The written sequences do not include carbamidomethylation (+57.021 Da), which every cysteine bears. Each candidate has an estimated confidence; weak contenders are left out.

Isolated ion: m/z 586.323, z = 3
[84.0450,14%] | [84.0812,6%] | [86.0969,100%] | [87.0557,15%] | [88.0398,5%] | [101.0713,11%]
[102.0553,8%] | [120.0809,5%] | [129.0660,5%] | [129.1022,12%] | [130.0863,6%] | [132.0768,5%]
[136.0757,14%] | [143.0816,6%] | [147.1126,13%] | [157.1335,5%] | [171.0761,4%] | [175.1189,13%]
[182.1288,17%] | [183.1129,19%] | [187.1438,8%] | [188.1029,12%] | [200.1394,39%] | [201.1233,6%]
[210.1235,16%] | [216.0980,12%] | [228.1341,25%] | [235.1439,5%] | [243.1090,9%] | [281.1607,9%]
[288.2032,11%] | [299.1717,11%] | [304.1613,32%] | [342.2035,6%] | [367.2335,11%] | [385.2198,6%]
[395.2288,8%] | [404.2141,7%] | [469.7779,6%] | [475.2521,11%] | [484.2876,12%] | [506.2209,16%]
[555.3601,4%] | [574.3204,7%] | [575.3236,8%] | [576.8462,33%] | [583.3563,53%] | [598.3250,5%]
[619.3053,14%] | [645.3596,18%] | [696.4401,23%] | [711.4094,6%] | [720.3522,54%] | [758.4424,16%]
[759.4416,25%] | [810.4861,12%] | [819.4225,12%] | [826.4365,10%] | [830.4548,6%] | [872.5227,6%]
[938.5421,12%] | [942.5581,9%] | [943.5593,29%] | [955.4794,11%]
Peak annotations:
  86.0969 L/I immonium
  720.3522 y6
  583.3563 b5
  304.1613 y2
  696.4401 b6
  506.2209 y4
  87.0557 N immonium
  619.3053 y5
  84.0450 E-H2O immonium
  175.1189 y1
  810.4861 b7
  938.5421 b8
  484.2876 b4
  819.4225 y7
  101.0713 Q immonium
  102.0553 E immonium
  469.7779 b8++
  385.2198 b3
  88.0398 D immonium
  555.3601 a5
Candidate peptides:
  RIDVVINQVTISDER [99%]
Calculated monoisotopic mass: 1755.9479 Da; From protein: L-cystine-binding protein TcyJ (tcyJ, P0AEM9); Position in protein: 100-114; Precursor neutral mass: 1755.947 Da; Order not fixed by the main ion series: R1-D3, S12-D13
Another precursor seems to contribute: QVAILAVAGAEK (2+, m/z 585.35): y1 147.1126, b2 228.1341, b3 299.1717, y4 404.2141, y5 475.2521, y6 574.3204, y7 645.3596, y8 758.4424, y10 942.5581

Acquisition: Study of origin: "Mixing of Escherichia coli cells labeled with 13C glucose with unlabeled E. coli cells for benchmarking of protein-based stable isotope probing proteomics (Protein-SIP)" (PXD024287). The sample was prepared from Escherichia coli. Conditions of this sample: strain: K-12; material: cell pellet; medium: M9 minimal medium with glucose. Digestion was done with trypsin. The fragmentation method was HCD, and the measurements were made on Q Exactive Plus.